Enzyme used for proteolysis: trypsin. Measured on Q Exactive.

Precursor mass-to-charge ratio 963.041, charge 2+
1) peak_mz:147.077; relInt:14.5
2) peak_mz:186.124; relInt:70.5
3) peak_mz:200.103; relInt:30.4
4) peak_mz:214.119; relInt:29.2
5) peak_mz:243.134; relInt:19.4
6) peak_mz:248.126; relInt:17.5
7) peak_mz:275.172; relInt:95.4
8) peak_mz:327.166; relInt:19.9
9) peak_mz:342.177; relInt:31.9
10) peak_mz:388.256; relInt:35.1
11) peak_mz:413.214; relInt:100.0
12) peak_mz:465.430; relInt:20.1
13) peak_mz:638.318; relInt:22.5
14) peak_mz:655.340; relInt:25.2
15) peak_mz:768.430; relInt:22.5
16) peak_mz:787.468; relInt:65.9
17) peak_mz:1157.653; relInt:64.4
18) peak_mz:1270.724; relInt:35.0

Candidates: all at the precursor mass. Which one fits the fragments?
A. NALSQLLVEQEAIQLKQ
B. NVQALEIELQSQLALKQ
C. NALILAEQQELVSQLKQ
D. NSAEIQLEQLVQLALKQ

Option B: NVQALEIELQSQLALKQ.

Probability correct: 0.99
Labelled peaks: 147.077 (y1+) | 275.172 (y2+) | 388.256 (y3+) | 787.468 (y7+) | 1157.653 (y10+) | 214.119 (b2+) | 342.177 (b3+) | 413.214 (b4+) | 655.340 (b6+) | 768.430 (b7+) | 638.318 (b6-NH3+) | 186.124 (a2+) | 200.103 (int QA) | 243.134 (int LE)